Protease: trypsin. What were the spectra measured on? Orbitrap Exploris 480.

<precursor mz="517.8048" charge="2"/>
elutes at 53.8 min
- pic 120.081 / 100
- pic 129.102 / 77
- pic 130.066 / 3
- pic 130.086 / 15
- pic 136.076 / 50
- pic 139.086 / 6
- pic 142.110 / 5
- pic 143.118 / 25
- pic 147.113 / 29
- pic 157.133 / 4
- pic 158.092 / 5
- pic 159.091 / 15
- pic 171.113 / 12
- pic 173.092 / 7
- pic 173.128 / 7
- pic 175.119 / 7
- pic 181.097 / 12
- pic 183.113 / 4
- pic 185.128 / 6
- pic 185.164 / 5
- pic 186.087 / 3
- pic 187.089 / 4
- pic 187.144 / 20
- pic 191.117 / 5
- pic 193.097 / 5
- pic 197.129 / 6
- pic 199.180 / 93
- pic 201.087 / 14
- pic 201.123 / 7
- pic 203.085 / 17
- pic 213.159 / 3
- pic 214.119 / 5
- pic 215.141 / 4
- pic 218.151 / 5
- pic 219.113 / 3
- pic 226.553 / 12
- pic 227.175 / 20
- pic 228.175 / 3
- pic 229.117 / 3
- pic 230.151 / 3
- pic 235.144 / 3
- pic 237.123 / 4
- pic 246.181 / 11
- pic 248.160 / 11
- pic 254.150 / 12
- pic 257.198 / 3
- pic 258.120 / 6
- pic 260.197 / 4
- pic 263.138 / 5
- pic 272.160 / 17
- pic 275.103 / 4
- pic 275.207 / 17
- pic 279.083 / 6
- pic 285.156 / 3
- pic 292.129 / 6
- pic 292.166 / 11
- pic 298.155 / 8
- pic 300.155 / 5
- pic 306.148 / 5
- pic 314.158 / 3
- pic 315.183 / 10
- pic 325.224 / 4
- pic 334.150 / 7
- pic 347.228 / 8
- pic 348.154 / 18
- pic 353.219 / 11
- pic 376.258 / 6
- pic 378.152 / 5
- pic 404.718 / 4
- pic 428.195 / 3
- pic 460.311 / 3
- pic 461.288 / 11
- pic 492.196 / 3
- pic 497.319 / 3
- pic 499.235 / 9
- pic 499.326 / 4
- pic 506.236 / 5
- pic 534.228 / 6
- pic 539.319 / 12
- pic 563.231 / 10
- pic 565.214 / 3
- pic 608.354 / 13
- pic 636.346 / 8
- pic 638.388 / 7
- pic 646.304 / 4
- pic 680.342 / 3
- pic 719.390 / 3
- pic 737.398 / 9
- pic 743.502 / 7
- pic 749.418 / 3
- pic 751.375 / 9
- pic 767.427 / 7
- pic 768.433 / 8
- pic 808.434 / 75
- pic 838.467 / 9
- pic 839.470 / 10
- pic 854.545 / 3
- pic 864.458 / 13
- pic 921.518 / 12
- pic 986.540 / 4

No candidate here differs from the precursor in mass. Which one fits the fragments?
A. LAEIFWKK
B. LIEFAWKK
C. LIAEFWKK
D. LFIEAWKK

Final answer: C, LIAEFWKK. b and y ions with a match: 6 for A, 7 for B, 9 for C and 4 for D.

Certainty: 0.99
What each peak is: 147.113 (y1), 275.207 (y2), 461.288 (y3), 608.354 (y4), 737.398 (y5), 808.434 (y6), 404.718 (y6++), 921.518 (y7), 227.175 (b2), 129.102 (y1-H2O), 130.086 (y1-NH3), 257.198 (y2-H2O), 719.390 (y5-H2O), 199.180 (a2), 348.154 (internal-AEF), 120.081 (immonium F), 159.091 (immonium W)
Probable co-eluting peptide: M[Oxidation]MVNAFAEVYKTK (3+, m/z 516.59): 248.160 (y2), 279.083 (b2), 376.258 (y3), 378.152 (b3), 492.196 (b4), 539.319 (y4), 563.231 (b5), 638.388 (y5), 767.427 (y6), 838.467 (y7)